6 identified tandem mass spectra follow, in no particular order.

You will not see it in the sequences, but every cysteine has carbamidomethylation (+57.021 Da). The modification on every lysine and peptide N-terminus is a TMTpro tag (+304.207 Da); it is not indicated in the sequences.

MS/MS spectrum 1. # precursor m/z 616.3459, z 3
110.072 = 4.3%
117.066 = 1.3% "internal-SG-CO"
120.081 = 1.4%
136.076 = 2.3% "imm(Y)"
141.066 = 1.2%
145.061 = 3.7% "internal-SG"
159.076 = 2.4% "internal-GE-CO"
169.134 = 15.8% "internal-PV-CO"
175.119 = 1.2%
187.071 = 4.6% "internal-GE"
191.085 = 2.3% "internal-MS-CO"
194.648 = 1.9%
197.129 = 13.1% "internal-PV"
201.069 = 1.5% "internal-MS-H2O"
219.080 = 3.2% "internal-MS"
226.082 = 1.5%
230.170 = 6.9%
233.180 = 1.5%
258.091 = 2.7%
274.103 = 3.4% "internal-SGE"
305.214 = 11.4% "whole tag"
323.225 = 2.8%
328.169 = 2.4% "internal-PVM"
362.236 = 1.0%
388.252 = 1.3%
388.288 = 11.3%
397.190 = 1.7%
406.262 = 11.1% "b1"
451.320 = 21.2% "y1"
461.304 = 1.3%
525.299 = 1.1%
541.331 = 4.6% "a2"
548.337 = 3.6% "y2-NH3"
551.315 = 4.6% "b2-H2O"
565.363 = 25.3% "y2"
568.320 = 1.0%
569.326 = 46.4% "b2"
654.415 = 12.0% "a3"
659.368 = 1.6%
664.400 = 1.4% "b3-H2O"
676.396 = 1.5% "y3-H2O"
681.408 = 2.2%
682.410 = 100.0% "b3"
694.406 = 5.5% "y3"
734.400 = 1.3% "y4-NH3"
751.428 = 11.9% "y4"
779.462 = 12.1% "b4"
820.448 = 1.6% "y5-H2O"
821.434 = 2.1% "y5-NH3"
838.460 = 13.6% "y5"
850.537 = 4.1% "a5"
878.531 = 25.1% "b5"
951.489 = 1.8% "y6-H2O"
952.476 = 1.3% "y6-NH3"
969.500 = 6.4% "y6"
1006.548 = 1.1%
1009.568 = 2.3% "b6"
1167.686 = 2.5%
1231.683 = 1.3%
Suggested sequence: TYIPVMSGENK (confidence 0.99)
Explained intensity: 88% | Observed mass: 1846.016 Da | Order taken from the database: none

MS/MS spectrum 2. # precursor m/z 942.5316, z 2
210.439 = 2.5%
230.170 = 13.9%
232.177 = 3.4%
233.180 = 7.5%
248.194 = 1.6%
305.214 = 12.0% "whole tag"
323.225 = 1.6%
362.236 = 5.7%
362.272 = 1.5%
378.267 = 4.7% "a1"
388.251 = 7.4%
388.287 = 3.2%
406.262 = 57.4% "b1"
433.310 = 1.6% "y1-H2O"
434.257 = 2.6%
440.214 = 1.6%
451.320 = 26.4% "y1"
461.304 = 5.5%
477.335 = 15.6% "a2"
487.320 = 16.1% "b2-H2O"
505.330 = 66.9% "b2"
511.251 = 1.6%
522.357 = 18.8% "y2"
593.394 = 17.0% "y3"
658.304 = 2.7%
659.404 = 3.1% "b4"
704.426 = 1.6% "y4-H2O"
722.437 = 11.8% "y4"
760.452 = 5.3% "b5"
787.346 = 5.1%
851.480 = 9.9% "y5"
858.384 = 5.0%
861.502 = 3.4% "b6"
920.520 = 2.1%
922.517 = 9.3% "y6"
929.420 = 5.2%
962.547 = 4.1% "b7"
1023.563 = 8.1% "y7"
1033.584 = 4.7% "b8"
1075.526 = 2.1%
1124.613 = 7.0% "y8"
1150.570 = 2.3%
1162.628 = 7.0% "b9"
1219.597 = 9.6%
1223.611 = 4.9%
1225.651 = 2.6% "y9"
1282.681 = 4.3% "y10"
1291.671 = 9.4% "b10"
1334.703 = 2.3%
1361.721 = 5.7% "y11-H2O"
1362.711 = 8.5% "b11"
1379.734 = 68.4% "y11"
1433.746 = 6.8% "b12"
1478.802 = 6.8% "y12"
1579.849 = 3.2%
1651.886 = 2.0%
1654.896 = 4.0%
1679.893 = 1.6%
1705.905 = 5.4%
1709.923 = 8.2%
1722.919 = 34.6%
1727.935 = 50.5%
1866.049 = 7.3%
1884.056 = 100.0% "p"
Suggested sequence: TVPGTTTAEEAAK (confidence 0.99)
Explained intensity: 71% | Observed mass: 1883.049 Da | Order taken from the database: none

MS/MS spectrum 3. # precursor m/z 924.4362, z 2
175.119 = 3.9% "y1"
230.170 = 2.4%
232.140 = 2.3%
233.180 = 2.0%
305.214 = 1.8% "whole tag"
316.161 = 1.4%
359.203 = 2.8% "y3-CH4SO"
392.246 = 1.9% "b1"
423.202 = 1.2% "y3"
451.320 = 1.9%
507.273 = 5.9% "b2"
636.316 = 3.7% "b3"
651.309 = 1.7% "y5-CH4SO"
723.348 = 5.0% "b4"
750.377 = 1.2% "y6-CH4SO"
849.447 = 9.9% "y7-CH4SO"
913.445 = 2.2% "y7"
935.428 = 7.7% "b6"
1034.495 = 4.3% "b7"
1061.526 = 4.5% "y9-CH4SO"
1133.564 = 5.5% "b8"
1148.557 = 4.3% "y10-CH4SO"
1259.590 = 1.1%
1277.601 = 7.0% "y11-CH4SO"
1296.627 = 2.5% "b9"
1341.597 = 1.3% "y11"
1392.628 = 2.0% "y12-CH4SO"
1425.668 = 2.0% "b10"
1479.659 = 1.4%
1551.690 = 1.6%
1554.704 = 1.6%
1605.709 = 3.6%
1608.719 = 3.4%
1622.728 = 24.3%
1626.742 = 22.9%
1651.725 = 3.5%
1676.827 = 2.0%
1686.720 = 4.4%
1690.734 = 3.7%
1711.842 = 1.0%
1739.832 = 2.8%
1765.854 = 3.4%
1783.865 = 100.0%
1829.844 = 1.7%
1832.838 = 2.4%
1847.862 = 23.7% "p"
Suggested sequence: SDESPDVVYETM(+15.99)R (confidence 0.99)
Explained intensity: 35% | Observed mass: 1846.858 Da | Order taken from the database: P5-D6, T11-M12

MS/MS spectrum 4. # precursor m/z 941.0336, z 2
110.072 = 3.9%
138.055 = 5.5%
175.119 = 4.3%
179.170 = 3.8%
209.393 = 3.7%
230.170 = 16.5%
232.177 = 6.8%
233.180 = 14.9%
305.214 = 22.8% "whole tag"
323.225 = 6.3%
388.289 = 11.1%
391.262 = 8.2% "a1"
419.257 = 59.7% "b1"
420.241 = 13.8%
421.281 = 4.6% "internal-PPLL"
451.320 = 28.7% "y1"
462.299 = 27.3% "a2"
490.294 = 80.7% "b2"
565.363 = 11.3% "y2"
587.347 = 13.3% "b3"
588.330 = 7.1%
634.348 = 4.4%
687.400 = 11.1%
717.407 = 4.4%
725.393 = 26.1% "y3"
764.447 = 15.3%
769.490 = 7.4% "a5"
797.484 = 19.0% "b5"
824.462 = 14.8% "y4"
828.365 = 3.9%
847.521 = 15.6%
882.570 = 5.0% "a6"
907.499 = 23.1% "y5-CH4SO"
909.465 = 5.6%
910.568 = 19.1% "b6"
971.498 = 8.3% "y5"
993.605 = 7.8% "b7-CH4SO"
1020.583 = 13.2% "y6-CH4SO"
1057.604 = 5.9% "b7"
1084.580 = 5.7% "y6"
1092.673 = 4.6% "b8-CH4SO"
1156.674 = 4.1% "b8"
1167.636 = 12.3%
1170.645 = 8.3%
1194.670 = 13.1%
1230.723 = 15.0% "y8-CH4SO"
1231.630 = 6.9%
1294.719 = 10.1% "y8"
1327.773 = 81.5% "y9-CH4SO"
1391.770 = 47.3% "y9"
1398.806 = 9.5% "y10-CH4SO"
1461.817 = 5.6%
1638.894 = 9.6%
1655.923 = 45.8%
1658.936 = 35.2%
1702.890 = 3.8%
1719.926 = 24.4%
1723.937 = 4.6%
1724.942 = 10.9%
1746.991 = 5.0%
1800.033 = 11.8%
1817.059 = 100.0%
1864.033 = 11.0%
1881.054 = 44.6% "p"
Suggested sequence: NAPPLLM(+15.99)VCNK (confidence 0.99)
Explained intensity: 57% | Observed mass: 1880.053 Da | Order taken from the database: P4-L5

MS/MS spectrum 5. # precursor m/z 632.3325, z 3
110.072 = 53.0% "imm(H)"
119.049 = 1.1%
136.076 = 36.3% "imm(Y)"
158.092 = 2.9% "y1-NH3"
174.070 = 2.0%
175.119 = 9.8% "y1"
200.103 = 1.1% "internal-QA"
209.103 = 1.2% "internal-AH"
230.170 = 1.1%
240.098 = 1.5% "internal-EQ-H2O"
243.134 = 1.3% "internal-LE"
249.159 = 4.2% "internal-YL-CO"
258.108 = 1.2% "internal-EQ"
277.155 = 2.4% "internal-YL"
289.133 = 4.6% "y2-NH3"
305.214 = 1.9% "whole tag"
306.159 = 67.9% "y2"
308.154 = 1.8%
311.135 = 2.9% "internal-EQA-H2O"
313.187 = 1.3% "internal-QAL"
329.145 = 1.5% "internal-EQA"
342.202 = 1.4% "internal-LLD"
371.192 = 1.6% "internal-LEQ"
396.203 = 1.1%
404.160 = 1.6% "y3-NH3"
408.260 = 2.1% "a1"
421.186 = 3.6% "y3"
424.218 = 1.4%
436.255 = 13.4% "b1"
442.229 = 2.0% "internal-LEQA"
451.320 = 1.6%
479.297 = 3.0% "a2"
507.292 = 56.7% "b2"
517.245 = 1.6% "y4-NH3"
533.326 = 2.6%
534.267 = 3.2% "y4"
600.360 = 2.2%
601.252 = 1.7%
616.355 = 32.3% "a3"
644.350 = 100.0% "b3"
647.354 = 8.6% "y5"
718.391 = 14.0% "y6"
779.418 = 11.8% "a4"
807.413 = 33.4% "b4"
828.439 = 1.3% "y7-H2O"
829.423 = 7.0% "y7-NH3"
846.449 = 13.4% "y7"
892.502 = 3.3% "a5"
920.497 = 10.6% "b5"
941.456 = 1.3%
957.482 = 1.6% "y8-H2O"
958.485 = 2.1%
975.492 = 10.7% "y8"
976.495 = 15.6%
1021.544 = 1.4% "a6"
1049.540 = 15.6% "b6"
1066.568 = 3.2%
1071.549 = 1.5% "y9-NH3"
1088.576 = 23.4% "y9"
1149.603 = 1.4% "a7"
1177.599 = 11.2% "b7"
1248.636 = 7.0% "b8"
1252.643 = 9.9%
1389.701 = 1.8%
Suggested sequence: MAHYLEQALLDMR (confidence 0.99)
Explained intensity: 92% | Observed mass: 1893.976 Da | Order taken from the database: none

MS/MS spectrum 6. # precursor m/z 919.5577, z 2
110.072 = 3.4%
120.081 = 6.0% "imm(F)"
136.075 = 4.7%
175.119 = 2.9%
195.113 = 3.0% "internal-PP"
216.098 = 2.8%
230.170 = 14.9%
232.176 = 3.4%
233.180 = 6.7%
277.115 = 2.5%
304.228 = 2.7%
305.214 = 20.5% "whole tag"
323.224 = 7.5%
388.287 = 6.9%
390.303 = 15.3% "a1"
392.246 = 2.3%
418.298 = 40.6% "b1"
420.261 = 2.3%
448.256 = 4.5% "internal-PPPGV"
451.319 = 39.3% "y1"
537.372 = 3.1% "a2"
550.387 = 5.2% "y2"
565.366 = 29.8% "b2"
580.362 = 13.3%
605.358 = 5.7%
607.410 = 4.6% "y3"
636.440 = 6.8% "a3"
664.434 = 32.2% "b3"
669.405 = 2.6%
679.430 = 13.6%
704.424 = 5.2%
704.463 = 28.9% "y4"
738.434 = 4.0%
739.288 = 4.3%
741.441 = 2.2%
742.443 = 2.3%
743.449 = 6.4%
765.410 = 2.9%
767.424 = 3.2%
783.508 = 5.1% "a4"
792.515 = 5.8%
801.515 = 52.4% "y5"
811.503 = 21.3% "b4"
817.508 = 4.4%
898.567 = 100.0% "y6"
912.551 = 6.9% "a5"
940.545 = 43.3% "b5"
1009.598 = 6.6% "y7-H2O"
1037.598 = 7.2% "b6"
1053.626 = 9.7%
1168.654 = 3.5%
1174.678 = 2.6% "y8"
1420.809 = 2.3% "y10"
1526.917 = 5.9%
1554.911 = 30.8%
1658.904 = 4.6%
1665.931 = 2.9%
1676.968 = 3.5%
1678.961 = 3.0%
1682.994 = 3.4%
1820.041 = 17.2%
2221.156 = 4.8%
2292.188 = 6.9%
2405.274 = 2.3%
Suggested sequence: IFVFEPPPGVK (confidence 0.99)
Explained intensity: 67% | Observed mass: 1837.101 Da | Order taken from the database: none

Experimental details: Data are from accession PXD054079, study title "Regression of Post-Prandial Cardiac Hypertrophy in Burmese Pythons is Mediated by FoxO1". Material from Python bivittatus was analysed. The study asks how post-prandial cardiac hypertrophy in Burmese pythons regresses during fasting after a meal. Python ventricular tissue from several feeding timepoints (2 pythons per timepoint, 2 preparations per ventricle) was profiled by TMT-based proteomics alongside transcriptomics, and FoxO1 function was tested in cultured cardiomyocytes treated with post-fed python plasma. Digestion of the proteins employed trypsin. Measurements were performed with Q Exactive HF-X as the instrument. Multiply charged fragments may be listed at their singly charged m/z, since the data were charge-deconvoluted.